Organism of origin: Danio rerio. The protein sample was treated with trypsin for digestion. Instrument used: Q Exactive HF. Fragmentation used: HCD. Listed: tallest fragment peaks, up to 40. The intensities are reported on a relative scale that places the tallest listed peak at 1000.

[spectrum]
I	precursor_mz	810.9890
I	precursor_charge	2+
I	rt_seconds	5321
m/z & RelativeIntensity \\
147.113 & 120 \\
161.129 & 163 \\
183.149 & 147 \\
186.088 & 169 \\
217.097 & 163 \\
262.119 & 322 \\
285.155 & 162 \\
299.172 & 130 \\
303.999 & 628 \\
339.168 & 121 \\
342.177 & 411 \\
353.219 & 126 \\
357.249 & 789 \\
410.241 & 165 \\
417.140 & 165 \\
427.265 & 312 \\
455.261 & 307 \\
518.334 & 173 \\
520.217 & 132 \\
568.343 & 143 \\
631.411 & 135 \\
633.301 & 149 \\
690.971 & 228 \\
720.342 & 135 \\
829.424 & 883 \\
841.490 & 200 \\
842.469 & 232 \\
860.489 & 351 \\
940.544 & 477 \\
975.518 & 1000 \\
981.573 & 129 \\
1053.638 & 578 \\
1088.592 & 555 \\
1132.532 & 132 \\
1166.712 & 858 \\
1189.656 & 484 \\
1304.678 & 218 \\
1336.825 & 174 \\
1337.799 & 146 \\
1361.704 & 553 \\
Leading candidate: GVQGIIIVNAEGIPIK
Confidence in the match: 0.99
PTMs: none | Molecular formula: C74H129N19O21 | Calculated monoisotopic mass: 1619.9610 Da | Precursor error: +1.5 ppm | Share of listed intensity explained: 37% | Backbone bonds with an ion: 8 of 15 | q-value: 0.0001 | Species: Danio rerio | Neutral mass: 1619.963 Da | Residues the ladder does not order: G1-Q3, N9-I13, P14-I15
Ions assigned:
147.113 → y1
285.155 → b3
299.172 → internal-QGI
342.177 → b4
357.249 → y3
427.265 → a5
455.261 → b5
568.343 → b6
841.490 → y8
940.544 → y9
1053.638 → y10
1166.712 → y11
1336.825 → y13